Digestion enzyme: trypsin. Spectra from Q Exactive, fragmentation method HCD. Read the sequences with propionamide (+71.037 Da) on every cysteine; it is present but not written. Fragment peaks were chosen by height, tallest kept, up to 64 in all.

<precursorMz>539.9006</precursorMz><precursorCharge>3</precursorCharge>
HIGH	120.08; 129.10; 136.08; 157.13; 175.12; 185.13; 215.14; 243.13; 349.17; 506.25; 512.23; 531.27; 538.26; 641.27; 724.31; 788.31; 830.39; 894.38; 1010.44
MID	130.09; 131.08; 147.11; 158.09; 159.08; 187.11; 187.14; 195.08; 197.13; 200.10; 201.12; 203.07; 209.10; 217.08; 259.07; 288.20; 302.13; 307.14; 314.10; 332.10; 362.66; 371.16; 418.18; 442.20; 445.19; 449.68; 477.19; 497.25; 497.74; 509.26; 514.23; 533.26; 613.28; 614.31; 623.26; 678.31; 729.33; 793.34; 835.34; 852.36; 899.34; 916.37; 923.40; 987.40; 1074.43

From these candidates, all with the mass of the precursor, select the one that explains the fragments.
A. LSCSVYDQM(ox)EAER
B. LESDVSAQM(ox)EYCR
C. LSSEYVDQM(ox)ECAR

Chosen: B (LESDVSAQM(ox)EYCR).

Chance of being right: 99%
Annotated peaks:
136.08 imm. Y
158.09 y1-NH3
175.12 y1
215.14 a2
243.13 b2
302.13 internal SDV
349.17 y2
445.19 b4
449.68 y6-H2O(2+)
512.23 y3
613.28 b6-H2O
623.26 y4-H2O
641.27 y4
724.31 y5-CH4SO
788.31 y5
830.39 b8
852.36 y6-CH4SO
899.34 y6-NH3
916.37 y6
923.40 y7-CH4SO
987.40 y7
1010.44 y8-CH4SO
1074.43 y8
Probably co-isolated: ALTDM(ox)PQMR (2+), giving b2 185.13, y4 531.27, y5 678.31, y6 793.34, y7 894.38